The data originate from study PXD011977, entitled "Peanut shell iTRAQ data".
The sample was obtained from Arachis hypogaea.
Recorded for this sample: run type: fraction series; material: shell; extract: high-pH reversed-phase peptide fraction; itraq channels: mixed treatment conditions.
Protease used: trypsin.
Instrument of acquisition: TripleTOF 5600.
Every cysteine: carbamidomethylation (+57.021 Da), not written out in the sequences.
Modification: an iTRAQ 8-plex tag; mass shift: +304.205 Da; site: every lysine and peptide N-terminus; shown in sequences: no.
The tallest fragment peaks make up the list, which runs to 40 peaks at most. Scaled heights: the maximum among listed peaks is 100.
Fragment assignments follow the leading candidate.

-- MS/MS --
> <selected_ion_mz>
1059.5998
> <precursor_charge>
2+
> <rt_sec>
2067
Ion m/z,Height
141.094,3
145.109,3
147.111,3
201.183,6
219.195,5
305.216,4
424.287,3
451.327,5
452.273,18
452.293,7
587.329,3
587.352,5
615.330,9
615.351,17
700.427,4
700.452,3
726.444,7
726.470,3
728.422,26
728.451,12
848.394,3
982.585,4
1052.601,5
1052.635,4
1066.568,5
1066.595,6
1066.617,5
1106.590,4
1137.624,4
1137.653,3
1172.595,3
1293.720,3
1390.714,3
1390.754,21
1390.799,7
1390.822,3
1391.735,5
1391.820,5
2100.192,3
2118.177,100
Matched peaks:
726.444  y3 +FQK
1066.595  y6 +PQD
1137.624  y7 +A
1293.720  y9 +GV
1390.754  y10 +P
452.273  b1 +F
615.351  b2 +Y
728.422  b3 +L
1052.601  b7
424.287  a1
587.352  a2
700.427  a3
2118.177  precursor
Peptide call: FYLPGVAPQDFQK - 0.99
Calculated mass: 2117.1771 Da | Bonds covered: 7 of 12 | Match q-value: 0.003